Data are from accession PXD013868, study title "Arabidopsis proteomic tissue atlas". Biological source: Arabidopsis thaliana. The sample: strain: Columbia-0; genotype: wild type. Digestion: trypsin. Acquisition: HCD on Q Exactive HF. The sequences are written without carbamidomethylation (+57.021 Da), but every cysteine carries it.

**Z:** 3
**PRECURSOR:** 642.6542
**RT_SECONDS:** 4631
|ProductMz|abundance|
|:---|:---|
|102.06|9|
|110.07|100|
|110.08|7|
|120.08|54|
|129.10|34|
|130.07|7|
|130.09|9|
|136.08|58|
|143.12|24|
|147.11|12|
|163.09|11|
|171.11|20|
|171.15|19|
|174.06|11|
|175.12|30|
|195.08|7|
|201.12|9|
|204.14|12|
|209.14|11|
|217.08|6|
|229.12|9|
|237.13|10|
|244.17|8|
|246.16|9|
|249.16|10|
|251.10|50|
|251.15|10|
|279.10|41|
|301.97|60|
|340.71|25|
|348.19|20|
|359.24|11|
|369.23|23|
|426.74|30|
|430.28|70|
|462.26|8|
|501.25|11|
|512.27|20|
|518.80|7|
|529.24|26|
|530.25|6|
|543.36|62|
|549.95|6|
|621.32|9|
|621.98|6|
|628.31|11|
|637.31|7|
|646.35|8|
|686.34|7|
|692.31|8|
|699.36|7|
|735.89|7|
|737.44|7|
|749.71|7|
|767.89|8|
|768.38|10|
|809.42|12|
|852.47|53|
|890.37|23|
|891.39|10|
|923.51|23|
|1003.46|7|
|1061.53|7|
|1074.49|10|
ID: DYIHVM[Oxidation]DLADGHIAALR
Probability correct: 99%
Close rivals: none
Modified residues: oxidation on M6 | Chemical formula: C84H132N24O26S | Precursor error: -3.0 ppm | Bond coverage: 13 of 16 | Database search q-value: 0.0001 | Neutral mass: 1924.941 Da | Order taken from the database: D1-Y2, M6-D7, A15-L16
Annotation: 110.07 [H immonium], 136.08 [Y immonium], 175.12 [y1], 201.12 [DL-CO internal], 209.14 [HV-CO internal], 229.12 [DL internal], 237.13 [HV internal], 251.10 [a2], 251.15 [IH internal], 279.10 [b2], 340.71 [y6 2+], 359.24 [y3], 369.23 [y7 2+], 426.74 [y8 2+], 430.28 [y4], 462.26 [y9 2+], 501.25 [a4], 512.27 [y14 3+], 518.80 [y10 2+], 529.24 [b4], 543.36 [y5], 621.32 [prec-CH4SO 3+], 628.31 [b5], 692.31 [b12 2+], 699.36 [y13 2+], 735.89 [y14-CH4SO 2+], 737.44 [y7], 767.89 [y14 2+], 768.38 [y14 2+ iso1], 852.47 [y8], 890.37 [b7], 923.51 [y9], 1003.46 [b8], 1074.49 [b9]